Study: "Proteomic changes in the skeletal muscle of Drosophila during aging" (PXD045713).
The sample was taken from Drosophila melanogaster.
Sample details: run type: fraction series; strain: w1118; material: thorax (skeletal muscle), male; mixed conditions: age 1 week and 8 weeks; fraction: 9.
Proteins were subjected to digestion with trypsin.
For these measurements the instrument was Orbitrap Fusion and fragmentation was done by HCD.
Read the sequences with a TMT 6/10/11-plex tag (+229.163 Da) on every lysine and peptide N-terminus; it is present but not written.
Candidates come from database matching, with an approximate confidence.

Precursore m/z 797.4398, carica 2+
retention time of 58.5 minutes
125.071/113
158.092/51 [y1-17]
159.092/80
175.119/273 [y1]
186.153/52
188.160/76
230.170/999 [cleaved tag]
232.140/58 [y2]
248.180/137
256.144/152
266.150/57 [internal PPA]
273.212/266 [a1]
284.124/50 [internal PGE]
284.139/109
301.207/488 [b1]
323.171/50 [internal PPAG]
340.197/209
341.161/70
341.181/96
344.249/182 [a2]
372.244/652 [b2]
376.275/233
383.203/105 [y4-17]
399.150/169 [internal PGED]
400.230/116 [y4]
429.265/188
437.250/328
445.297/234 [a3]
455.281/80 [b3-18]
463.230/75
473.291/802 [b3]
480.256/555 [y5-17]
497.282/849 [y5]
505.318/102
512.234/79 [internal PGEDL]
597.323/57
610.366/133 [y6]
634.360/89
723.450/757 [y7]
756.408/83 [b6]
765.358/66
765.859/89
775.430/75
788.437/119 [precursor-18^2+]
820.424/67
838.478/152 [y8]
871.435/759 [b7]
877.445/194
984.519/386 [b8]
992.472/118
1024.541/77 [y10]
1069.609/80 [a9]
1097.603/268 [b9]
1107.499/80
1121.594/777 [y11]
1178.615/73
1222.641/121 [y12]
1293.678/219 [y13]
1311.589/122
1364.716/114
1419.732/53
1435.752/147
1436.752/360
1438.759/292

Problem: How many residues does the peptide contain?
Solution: Residue count: 14.

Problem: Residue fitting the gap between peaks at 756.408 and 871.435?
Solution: That is a gap of 115.027, so it matches aspartate (D) (residue mass 115.027).

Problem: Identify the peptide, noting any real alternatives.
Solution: AATPGEDLLPPAGR
Match probability: 99%